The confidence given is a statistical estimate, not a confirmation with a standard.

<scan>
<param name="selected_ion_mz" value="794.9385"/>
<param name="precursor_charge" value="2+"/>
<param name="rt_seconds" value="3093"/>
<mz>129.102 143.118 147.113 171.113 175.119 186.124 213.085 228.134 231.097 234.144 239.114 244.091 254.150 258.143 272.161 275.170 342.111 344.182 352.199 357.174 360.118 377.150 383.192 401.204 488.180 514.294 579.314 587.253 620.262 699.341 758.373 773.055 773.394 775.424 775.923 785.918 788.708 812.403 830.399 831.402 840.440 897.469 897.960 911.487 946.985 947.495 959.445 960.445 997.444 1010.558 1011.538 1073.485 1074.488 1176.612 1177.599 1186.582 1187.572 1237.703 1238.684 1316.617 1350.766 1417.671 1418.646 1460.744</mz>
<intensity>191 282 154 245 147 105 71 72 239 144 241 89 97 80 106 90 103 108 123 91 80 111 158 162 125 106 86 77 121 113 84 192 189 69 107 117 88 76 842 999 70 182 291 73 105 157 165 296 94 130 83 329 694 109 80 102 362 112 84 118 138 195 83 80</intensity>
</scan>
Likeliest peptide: KGQVTGTDLINEVSK
Reliability: highly likely
Calculated mass: 1587.8468 Da | Cleavages seen: 6 of 14 | Protein: Sterol-4-alpha-carboxylate 3-dehydrogenase, decarboxylating (Nsdhl, Q5PPL3) | Residues: 11-25
Ion assignments: y1-H2O = 129.10, y1 = 147.11, y2 = 234.14, prec-H2O²⁺ = 785.92, y11 = 1176.61, b5 = 514.29, b2 = 186.12, y14 = 1460.74

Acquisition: Sample species: Rattus norvegicus. The sample: strain: BXH6 recombinant inbred; material: liver; genotype: wild type. The protease here was trypsin. The peptide ions were fragmented by HCD; the mass spectrometer was Orbitrap Exploris 480.